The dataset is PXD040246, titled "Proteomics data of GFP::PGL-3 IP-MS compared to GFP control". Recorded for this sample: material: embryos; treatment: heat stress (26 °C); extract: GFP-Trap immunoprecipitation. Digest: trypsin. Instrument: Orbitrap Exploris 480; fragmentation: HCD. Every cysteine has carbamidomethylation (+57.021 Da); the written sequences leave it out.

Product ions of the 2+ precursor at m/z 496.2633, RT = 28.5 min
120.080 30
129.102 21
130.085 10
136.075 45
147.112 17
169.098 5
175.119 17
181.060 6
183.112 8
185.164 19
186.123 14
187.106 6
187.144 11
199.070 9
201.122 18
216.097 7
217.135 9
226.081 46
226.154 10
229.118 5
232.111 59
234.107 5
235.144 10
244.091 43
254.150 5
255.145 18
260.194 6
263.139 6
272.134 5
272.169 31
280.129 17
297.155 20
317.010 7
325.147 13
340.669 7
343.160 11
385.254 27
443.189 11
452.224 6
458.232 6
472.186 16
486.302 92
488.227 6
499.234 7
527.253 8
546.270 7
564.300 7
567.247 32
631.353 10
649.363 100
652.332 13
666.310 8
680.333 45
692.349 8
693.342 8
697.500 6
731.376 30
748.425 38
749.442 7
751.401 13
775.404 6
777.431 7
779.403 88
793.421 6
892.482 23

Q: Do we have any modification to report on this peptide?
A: No, there is none to report.

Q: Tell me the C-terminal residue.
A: Arginine, written R.

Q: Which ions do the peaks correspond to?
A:
175.119  y1 +R
272.169  y2 +P
385.254  y3 +L
486.302  y4 +T
649.363  y5 +Y
748.425  y6 +V
244.091  b2 +EN
343.160  b3 +V
255.145  y2-NH3
235.144  y4-NH3++
631.353  y5-H2O
226.081  b2-H2O
325.147  b3-H2O
216.097  a2
263.139  internal VY
136.075  immonium Y

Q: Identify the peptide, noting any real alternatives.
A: ENVYTLPR
ID confidence: 0.99
Alternative assignments: nothing close

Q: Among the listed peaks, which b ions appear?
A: b2 and b3.

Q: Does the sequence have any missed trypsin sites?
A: Zero missed sites.

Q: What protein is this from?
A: Intermediate filament protein ifa-1 (ifa-1, P90901), residues 506 to 513.

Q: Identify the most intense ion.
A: At m/z 649.363: y5, corresponding to the last 5 residues (YTLPR), charge 1+.